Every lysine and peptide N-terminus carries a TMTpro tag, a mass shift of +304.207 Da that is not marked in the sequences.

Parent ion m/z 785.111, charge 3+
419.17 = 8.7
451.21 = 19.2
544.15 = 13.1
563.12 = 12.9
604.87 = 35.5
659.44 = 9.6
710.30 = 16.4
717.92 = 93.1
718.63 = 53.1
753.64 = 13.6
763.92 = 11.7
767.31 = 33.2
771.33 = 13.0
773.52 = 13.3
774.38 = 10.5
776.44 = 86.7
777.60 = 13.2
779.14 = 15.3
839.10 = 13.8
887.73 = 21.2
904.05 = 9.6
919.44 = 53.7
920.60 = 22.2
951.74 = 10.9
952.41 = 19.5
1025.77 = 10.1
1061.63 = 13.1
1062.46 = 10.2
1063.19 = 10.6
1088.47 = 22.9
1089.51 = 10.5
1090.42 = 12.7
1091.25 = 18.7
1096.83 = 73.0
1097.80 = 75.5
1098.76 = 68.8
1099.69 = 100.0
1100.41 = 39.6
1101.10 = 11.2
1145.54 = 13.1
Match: NEENGAPEKPVEK
Confidence: 0.99
Calculated monoisotopic mass: 2352.3107 Da; Bond coverage: 8 of 12; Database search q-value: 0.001; Protein match: La-related protein 4 (Larp4, Q8BWW4); Residues: 646-658; Residues the ladder does not order: N4-G5, P7-E8, P10-V11
Assigned peaks:
451.21 → y1 +K
776.44 → y4 +PVE
604.87 → y5(2+) +K
717.92 → y7(2+) +PE
753.64 → y8(2+) +A
839.10 → y10(2+) +NG
419.17 → b1 +N
919.44 → b6
1145.54 → b8 +PE
887.73 → b11(2+) +KPV
952.41 → b12(2+) +E
779.14 → p-H2O(3+)
777.60 → y4 isotope
920.60 → b6 isotope

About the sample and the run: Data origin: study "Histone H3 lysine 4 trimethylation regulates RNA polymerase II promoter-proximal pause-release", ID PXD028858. The sample analysed here came from Mus musculus. Sample conditions: strain: E14 embryonic stem cells, DPY30-mAID; material: cells; extract: immunoprecipitate; mixed conditions: vehicle (DMSO) 0 h and auxin 8 h; anti-RNA polymerase II and IgG control pull-downs. The proteins had been digested by trypsin. Mass spectrometer: Orbitrap Fusion Lumos. Fragmentation method: CID. The fragment scans are low resolution (about ±0.5 m/z).